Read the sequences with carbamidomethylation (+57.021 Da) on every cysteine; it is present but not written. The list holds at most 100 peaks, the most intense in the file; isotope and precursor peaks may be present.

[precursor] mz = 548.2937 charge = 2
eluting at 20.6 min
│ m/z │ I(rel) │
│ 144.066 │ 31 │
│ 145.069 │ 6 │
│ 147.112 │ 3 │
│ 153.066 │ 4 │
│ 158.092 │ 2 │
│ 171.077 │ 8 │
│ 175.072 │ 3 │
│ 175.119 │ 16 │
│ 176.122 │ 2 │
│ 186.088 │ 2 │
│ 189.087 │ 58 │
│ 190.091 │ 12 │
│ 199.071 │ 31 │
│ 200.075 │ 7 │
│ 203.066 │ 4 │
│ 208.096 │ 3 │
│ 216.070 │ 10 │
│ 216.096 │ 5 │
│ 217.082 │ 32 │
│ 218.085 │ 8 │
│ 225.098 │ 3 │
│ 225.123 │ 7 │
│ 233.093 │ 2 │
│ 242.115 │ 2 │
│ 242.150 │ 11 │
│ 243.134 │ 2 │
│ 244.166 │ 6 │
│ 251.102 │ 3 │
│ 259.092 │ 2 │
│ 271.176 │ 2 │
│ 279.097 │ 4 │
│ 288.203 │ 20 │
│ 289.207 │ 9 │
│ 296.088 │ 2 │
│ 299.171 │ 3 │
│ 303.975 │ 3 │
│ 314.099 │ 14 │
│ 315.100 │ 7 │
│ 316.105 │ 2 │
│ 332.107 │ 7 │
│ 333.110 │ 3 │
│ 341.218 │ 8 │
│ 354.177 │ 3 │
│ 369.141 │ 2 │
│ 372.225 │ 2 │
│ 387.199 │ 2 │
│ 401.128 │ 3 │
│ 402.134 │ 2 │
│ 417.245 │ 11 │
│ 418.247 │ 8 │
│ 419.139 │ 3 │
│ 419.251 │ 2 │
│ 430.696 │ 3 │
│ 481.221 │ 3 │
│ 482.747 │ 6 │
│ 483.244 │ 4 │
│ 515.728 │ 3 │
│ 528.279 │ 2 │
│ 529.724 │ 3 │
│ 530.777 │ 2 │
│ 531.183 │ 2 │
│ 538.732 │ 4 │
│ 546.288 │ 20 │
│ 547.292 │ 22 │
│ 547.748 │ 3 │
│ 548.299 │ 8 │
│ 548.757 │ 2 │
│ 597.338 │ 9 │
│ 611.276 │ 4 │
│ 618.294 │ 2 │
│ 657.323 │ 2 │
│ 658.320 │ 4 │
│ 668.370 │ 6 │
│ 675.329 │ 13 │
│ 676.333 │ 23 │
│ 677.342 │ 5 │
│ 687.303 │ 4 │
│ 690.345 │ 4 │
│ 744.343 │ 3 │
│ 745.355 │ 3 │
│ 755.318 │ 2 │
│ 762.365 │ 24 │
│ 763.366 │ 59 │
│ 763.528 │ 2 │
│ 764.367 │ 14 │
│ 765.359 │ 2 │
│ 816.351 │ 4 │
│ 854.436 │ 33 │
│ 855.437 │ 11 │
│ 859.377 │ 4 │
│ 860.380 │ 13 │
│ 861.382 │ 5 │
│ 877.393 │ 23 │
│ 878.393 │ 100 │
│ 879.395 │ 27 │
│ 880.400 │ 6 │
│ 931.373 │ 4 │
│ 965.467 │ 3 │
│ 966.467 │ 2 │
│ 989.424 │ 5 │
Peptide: LQGEAPQGAPK [very strong, 99%]
Modified residues: none | Theoretical neutral mass: 1094.5720 Da | Precursor error: +0.8 ppm | Intensity explained: 20% | Bonds covered: 7 of 10 | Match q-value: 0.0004 | Protein: TRIO and F-actin binding protein (TRIOBP, F6RV75) | Organism: Bos taurus | Neutral mass: 1094.573 Da
Ion assignments: 763.37: b8-H2O | 854.44: y9 | 764.37: b8-H2O+i | 855.44: y9+i | 242.15: b2 | 597.34: y6 | 225.12: b2-NH3 | 482.75: y10-H2O(2+) | 244.17: y2 | 668.37: y7 | 483.24: y10-H2O(2+)+i | 965.47: y10-NH3 | 299.17: b3 | 147.11: y1 | 372.23: y4 | 271.18: a3 | 966.47: y10-NH3+i
Probably mixed in: DTDSEEEIR [z=2] - 175.12: y1 | 217.08: b2 | 288.20: y2 | 332.11: b3 | 417.25: y3 | 419.14: b4 | 546.29: y4 | 675.33: y5 | 762.37: y6 | 877.39: y7

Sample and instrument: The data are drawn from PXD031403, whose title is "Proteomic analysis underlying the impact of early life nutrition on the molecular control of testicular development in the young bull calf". Derived from Bos taurus. Sample details: material: testes parenchyma. Protein cleavage by trypsin. Instrument and fragmentation method: Q Exactive, HCD.